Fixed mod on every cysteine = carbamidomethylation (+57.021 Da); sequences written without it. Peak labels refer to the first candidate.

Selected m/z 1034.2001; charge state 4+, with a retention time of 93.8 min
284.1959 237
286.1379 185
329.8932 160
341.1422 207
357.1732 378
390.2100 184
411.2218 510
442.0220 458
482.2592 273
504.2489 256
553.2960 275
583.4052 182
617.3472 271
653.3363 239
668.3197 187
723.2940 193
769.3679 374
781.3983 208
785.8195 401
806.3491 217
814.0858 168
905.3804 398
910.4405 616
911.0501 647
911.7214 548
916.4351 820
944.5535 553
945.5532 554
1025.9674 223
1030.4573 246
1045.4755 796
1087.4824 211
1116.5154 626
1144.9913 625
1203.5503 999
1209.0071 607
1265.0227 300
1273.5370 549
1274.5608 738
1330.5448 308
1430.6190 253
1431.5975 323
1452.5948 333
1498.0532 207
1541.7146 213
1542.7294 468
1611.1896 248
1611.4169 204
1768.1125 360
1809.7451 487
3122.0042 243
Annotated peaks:
y3 +TYK	411.2218
y4 +A	482.2592
y5 +A	553.2960
y6 +D	668.3197
y7 +T	769.3679
y8 +F	916.4351
y9 +E	1045.4755
y10 +A	1116.5154
y11 +S	1203.5503
b6	653.3363
b7 +Q	781.3983
b8 +E	910.4405
b9 2+ +P	504.2489
b21 2+	1209.0071
b21 3+	806.3491
b22 2+ +E	1273.5370
b23 2+ +N	1330.5448
b24 3+ +A	911.0501
b22-NH3 2+	1265.0227
int VQE	357.1732
Peptide: VM[+15.9949]VAHVQEPLNAENEHDENDEENAEASAEFTDAATYK
Match confidence: 98%
Mods: oxidation on M2
Molecular formula: C172H257N47O70S
Calculated mass: 4132.7716 Da
Precursor error: -0.1 ppm
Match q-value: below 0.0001
From protein: Moesin a (MSN, A0A671WQX7)

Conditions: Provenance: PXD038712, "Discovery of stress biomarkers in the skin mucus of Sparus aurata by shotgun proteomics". The biological source of the sample is Sparus aurata. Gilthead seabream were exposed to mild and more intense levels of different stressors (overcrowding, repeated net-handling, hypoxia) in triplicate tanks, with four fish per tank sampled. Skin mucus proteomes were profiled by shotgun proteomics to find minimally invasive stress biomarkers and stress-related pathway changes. Proteins were cut into peptides with trypsin. The mass spectrometer was Q Exactive.